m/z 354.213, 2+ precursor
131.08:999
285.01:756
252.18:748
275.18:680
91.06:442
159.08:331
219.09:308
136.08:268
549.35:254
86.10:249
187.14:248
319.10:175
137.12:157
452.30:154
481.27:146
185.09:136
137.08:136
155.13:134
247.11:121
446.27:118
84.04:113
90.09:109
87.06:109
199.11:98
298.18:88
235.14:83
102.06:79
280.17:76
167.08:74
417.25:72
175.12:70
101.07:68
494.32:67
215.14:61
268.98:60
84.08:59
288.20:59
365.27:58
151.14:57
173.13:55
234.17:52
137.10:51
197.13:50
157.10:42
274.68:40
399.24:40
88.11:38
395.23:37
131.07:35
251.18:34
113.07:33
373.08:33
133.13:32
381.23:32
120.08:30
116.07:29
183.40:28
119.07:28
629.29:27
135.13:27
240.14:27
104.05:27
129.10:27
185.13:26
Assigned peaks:
ion	m/z
y1	155.13
y2	252.18
y3	365.27
y4	452.30
y5	549.35
y5^2	275.18
b2	159.08
y1-H2O	137.12
y2-H2O	234.17
a2	131.08
int. PS-CO	157.10
int. PS-H2O	167.08
int. PS	185.09
int. PSI-H2O	280.17
int. PSI	298.18
int. PSIP	395.23
L/I immonium	86.10
Top hit: SAPSIPK[+8.0142] (0.50); else SAPSLPK[+8.0142] (0.50)
Observed mass: 706.411 Da

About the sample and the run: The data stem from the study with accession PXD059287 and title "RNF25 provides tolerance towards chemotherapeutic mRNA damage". Species of origin: Homo sapiens. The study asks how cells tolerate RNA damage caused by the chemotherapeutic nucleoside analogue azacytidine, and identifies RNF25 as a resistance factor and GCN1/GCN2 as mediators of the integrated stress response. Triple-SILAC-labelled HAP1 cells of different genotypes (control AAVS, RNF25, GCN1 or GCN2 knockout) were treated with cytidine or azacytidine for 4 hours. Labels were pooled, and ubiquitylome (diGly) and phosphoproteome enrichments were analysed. Sample details: strain: HAP1; material: cells; dose: 5 µM; time: 4 hours; extract: diGly (ubiquitin remnant) peptide enrichment. Enzymatic digestion was performed using trypsin. Instrument: Q Exactive Plus, HCD.